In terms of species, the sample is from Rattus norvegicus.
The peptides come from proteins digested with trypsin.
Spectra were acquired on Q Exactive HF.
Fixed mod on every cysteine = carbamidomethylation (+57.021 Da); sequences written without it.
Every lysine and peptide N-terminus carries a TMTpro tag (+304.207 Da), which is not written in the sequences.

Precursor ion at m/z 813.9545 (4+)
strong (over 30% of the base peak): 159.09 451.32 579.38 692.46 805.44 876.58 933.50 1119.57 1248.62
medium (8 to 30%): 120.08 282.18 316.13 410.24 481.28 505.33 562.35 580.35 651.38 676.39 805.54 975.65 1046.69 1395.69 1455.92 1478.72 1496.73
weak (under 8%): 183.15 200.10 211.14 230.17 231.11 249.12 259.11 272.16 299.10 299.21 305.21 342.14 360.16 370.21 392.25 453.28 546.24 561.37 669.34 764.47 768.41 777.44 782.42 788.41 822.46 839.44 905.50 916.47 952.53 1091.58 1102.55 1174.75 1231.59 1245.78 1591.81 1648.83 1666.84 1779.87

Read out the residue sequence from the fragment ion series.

Neutral mass 3251.789 Da (precursor m/z 813.9545, 4+).

From a start of water plus a proton (19.018), the y ions read from the C-terminal end:
y1 451.32: +432.30 = K(+304.21)
y2 579.38: +128.06 = Q
y3 692.46: +113.08 = L/I
y4 805.54: +113.08 = L/I
y5 876.58: +71.04 = A
y6 975.65: +99.07 = V
y7 1046.69: +71.04 = A
y8 1174.75: +128.06 = Q
y9 1245.78: +71.03 = A
y11 1455.92: +210.14 = a gap that fits L/I + P (order open)
MH+ - last y ion: 1796.88 = a gap (residues unknown)

b ladder, read from the N-terminal end, beginning with a proton (1.007):
b1 392.25: +391.24 = S with the terminal +304.21
b2 505.33: +113.08 = L/I
b3 562.35: +57.02 = G
b4 676.39: +114.04 = N
b5 805.44: +129.05 = E
b6 933.50: +128.06 = Q
b7 1119.57: +186.07 = W
b8 1248.62: +129.05 = E
b9 1395.69: +147.07 = F
b10 1496.73: +101.04 = T
b12 1666.84: +170.11 = a gap that fits A + V, or G + L/I (order open)

b 1666.84 plus y 1455.92 differs from the neutral mass plus two protons by 131.04 = M

Result: SLGNEQWEFT[170.11 Da]M[210.14 Da]AQAVALLQK, incomplete where a mass is shown. Each L may be isoleucine.

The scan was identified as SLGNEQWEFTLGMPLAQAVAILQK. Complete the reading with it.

Gap 170.11 -> LG (170.106)
Gap 210.14 -> PL (210.137)
Whole peptide: calculated 3251.787 Da, measured 3251.789.

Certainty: high, 99%
Assignments: 120.08 -> imm F; 159.09 -> imm W; 183.15 -> internal PL-CO; 200.10 -> internal AQ; 211.14 -> internal PL; 231.11 -> internal FT-H2O; 249.12 -> internal FT; 272.16 -> internal TLG; 282.18 -> internal PLA; 305.21 -> tag ion; 316.13 -> internal WE; 370.21 -> internal AQAV; 392.25 -> b1; 410.24 -> internal PLAQ; 451.32 -> y1; 481.28 -> internal PLAQA; 505.33 -> b2; 561.37 -> y2-H2O; 562.35 -> b3; 579.38 -> y2; 580.35 -> internal PLAQAV; 676.39 -> b4; 692.46 -> y3; 777.44 -> a5; 788.41 -> b5-NH3; 805.44 -> b5; 805.54 -> y4; 876.58 -> y5; 905.50 -> a6; 916.47 -> b6-NH3; 933.50 -> b6; 975.65 -> y6; 1046.69 -> y7; 1091.58 -> a7; 1102.55 -> b7-NH3; 1119.57 -> b7; 1174.75 -> y8; 1231.59 -> b8-NH3; 1245.78 -> y9; 1248.62 -> b8; 1395.69 -> b9; 1455.92 -> y11; 1478.72 -> b10-H2O; 1496.73 -> b10; 1591.81 -> b11-H2O; 1648.83 -> b12-H2O; 1666.84 -> b12; 1779.87 -> b13-H2O